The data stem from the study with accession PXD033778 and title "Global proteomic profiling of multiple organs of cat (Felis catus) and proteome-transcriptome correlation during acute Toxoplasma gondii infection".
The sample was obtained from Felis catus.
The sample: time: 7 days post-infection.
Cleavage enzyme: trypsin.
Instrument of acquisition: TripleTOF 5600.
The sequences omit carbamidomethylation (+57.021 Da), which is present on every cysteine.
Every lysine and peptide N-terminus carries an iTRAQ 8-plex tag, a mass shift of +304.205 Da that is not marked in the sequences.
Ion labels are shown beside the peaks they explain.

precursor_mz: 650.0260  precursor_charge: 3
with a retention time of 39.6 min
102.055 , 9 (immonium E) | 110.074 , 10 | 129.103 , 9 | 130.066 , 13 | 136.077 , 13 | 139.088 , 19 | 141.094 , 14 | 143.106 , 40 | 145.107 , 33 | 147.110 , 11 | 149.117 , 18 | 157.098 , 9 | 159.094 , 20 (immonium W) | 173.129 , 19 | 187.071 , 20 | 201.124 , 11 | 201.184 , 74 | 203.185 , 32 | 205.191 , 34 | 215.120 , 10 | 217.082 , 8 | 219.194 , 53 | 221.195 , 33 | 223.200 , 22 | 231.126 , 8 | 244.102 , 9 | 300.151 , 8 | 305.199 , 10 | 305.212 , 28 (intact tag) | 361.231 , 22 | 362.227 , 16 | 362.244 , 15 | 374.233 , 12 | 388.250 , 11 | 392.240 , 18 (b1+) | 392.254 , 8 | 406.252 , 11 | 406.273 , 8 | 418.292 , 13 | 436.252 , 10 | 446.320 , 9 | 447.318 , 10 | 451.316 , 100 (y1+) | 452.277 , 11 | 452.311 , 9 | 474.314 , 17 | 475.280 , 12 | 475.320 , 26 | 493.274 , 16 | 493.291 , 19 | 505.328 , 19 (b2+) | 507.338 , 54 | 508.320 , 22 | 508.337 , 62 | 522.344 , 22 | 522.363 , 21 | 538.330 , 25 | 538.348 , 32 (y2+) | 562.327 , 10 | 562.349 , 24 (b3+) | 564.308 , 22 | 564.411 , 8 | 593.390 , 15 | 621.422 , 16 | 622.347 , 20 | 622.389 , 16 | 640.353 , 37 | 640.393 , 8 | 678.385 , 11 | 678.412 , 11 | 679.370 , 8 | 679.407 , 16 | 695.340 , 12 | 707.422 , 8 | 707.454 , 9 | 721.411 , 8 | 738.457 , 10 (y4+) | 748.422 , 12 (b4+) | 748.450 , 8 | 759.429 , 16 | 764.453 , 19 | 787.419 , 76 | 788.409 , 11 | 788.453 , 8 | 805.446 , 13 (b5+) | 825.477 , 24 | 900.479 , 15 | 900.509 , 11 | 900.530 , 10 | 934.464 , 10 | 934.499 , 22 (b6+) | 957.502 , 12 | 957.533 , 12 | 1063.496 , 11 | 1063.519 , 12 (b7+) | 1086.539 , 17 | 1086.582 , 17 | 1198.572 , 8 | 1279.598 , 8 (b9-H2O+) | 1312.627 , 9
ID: SIGWGEEFSLSK (prob. 90%)
Molecular formula: C75[13C]14H138N20[15N]2O26
Calculated monoisotopic mass: 1947.0563 Da
Bond coverage: 10 of 11
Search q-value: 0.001
Taxon: Felis catus